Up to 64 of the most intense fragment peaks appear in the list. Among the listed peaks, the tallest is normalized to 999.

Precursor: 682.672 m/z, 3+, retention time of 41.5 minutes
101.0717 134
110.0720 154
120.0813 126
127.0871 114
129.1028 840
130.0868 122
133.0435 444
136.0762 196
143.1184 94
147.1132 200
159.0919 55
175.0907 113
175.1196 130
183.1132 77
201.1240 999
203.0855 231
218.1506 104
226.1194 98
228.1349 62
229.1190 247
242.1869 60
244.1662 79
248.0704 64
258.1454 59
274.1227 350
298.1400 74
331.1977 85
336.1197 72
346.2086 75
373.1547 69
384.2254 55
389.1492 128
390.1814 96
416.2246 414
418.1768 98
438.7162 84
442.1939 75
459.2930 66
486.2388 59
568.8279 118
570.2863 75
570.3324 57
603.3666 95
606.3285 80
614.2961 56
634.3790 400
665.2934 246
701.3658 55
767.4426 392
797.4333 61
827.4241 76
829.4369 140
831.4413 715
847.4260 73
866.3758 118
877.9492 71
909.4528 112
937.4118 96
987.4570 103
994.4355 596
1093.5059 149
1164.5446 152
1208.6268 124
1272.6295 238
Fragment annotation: 101.0717 [immonium Q], 129.1028 [y1-H2O], 130.0868 [y1-NH3], 133.0435 [immonium C(cam)], 147.1132 [y1], 201.1240 [a2], 218.1506 [y2], 229.1190 [b2], 258.1454 [internal SGL], 346.2086 [y3], 373.1547 [internal PQM(ox)], 384.2254 [y7-CH4SO(2+)], 389.1492 [b3], 416.2246 [y7(2+)], 418.1768 [internal LC(cam)SG], 442.1939 [internal PDTQ], 459.2930 [y4], 486.2388 [internal PQM(ox)I], 606.3285 [y5], 614.2961 [internal PQM(ox)IQ], 767.4426 [y7-CH4SO], 797.4333 [y15-CH4SO(2+)], 829.4369 [y15(2+)], 831.4413 [y7], 909.4528 [y16(2+)], 1208.6268 [y11-CH4SO], 1272.6295 [y11]
Possible peptides:
#1 DLC(cam)SGLKPDTQPQM(ox)IQAK [99%]
Chemical formula: C85H144N24O30S2; Monoisotopic mass: 2044.9922 Da; Explained intensity: 56%; Backbone bonds with an ion: 9 of 17; Observed mass: 2044.994 Da; Residues the ladder does not order: D1-L2, S4-K7, P8-Q11, P12-Q13

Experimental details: Organism(s): Homo sapiens. Sample details: material: bladder tissue; method: LC-MS/MS, Q Exactive HF. The enzyme used for digestion was trypsin. Fragmentation was done with HCD.